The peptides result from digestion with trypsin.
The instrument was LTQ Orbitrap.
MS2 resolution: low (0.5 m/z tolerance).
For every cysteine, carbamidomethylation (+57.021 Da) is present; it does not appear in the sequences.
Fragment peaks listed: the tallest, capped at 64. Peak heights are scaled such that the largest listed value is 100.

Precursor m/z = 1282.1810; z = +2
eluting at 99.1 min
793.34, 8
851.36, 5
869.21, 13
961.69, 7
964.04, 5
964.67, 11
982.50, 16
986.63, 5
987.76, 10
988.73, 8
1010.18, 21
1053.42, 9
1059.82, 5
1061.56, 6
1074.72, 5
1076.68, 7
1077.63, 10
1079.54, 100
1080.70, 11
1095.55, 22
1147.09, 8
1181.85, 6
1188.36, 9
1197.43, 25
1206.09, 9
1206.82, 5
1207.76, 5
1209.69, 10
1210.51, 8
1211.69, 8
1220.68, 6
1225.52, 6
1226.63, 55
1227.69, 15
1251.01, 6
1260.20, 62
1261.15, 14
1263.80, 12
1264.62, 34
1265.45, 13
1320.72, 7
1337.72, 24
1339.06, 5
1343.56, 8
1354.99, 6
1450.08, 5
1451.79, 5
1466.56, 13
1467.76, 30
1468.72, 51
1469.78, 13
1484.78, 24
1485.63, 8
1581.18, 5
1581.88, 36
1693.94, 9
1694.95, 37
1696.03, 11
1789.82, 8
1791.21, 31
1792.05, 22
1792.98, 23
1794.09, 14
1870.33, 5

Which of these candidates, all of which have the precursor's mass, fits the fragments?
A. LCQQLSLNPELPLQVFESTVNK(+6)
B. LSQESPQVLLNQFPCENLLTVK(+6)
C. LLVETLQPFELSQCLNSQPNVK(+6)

Selected: B, LSQESPQVLLNQFPCENLLTVK(+6). Ion types: b and y; matched: 1 for A, 18 for B and 1 for C.

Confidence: 0.99
Peak annotations: [(1079.54, "y9"), (1226.63, "y10"), (1468.72, "y12"), (1581.88, "y13"), (1694.95, "y14"), (961.69, "y16^2"), (1010.18, "y17^2"), (1225.52, "y21^2"), (1095.55, "b10"), (1209.69, "b11"), (1337.72, "b12"), (1484.78, "b13"), (1061.56, "y9-18"), (1451.79, "y12-17"), (851.36, "b8-18"), (1077.63, "b10-18"), (1320.72, "b12-17"), (1467.76, "b13-17"), (982.50, "y8 or b9"), (1080.70, "y9+i"), (1210.51, "b11+i"), (1227.69, "y10+i"), (1469.78, "y12+i"), (1485.63, "b13+i"), (1696.03, "y14+i")]